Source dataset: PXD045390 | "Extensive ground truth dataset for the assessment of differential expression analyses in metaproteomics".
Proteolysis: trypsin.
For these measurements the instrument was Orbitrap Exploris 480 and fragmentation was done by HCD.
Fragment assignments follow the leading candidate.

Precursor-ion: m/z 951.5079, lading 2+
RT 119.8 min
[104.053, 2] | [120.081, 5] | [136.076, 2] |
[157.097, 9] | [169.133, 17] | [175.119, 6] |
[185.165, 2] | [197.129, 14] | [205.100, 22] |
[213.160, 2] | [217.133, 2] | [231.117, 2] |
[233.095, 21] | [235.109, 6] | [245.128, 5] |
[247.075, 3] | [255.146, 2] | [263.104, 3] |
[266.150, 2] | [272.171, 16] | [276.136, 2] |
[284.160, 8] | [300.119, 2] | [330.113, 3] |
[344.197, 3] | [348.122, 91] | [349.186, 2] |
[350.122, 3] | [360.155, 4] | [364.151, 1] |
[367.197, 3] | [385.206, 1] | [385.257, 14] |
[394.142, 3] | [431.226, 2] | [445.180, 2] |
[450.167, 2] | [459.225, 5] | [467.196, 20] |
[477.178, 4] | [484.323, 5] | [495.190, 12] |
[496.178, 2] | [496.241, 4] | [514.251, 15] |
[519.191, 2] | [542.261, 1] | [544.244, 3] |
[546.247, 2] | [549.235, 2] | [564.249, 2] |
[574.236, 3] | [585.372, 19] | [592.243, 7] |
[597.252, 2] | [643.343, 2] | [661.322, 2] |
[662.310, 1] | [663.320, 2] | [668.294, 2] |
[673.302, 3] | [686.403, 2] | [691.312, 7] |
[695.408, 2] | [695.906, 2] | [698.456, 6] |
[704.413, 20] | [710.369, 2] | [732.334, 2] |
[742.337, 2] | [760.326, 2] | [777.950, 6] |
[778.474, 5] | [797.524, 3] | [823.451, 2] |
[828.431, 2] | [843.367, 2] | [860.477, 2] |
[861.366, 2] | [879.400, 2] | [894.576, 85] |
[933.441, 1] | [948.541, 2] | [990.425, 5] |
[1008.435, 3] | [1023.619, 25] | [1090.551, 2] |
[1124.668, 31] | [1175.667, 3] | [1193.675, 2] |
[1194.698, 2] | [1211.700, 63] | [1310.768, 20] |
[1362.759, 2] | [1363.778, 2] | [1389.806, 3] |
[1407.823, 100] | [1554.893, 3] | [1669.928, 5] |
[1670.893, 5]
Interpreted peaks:
  175.12 y1
  272.17 y2
  385.26 y3
  484.32 y4
  585.37 y5
  698.46 y6
  797.52 y7
  894.58 y8
  1023.62 y9
  1124.67 y10
  1211.70 y11
  1310.77 y12
  1407.82 y13
  704.41 y13 2+
  1554.89 y14
  777.95 y14 2+
  1669.93 y15
  233.10 b2
  348.12 b3
  495.19 b4
  592.24 b5
  691.31 b6
  879.40 b8
  1008.44 b9
  255.15 y2-NH3
  1389.81 y13-H2O
  695.41 y13-H2O 2+
  695.91 y13-NH3 2+
  330.11 b3-H2O
  477.18 b4-H2O
  574.24 b5-H2O
  673.30 b6-H2O
  760.33 b7-H2O
  990.43 b9-H2O
  205.10 a2
  467.20 a4
  564.25 a5
  663.32 a6
  169.13 int(PV-CO)
  185.17 int(VI-CO)
  197.13 int(PV)
  213.16 int(VI)
  217.13 int(FP-CO)
  235.11 int(DF-CO)
  245.13 int(FP)
  247.08 int(MD)
  263.10 int(DF)
  266.15 int(PVS-H2O)
  284.16 int(PVS)
  344.20 int(FPV)
  360.16 int(DFP)
  385.21 int(PVST)
  394.14 int(MDF)
  431.23 int(FPVS)
  459.23 int(DFPV)
  514.25 int(PVSTE)
  104.05 imm M
  120.08 imm F
Suggested sequence: TMDFPVSTEPVITVLPR
How sure: very strong, 99%
Other candidates: none in contention
PTMs: none | Chemical formula: C86H140N20O26S | Theoretical neutral mass: 1900.9968 Da | Mass error: +2.3 ppm | Intensity explained: 89% | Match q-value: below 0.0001 | Protein match: Conjugated bile salt hydrolase (RL1145, Q1MK66) | Order taken from the database: T1-M2